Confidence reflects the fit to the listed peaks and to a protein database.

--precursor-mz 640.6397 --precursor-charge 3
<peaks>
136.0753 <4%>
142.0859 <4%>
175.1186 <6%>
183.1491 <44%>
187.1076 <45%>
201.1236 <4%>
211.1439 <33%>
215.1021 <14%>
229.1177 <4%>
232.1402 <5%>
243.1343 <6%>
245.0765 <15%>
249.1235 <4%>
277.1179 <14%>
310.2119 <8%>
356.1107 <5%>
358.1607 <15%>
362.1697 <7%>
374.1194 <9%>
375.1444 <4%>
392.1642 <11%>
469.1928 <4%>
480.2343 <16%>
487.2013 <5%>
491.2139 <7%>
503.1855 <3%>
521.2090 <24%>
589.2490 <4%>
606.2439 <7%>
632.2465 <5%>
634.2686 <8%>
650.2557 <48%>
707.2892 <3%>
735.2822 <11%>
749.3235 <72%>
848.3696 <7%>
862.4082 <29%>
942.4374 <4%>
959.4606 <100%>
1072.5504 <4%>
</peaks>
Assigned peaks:
175.1186: y1 +R
232.1402: y2 +G
521.2090: y4 +EC(cam)
650.2557: y5 +E
749.3235: y6 +V
862.4082: y7 +L
959.4606: y8 +P
480.2343: y8²⁺
1072.5504: y9 +I
215.1021: b2 +DV
362.1697: b3 +F
491.2139: b4 +E
606.2439: b5 +D
735.2822: b6 +E
848.3696: b7 +L
375.1444: y3-NH3
632.2465: y5-H2O
942.4374: y8-NH3
187.1076: a2
707.2892: a6
183.1491: int(IP-CO)
201.1236: int(VE-CO)
211.1439: int(IP)
229.1177: int(VE)
243.1343: int(EL)
245.0765: int(ED)
249.1235: int(FE-CO)
277.1179: int(FE)
310.2119: int(PLV)
356.1107: int(EDE-H2O)
358.1607: int(DEL)
374.1194: int(EDE)
487.2013: int(EDEL)
Sequence: DVFEDELIPLVEEC(cam)GR (very high, 99%)
Modifications: carbamidomethylation on C14
Elemental formula: C83H130N20O30S
Calculated mass: 1918.8982 Da
Precursor error: -0.5 ppm
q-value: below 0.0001
Source protein: RRM domain-containing protein (DPMN_042834, A0A9D4HZ43)
Location: 169-184
Measured neutral mass: 1918.897 Da
Order not fixed by the main ion series: D1-V2, E13-C14

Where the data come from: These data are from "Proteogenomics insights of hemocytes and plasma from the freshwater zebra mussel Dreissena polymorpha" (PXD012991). The sample was sourced from Dreissena polymorpha. The sample was digested using trypsin. What were the spectra measured on? Q Exactive.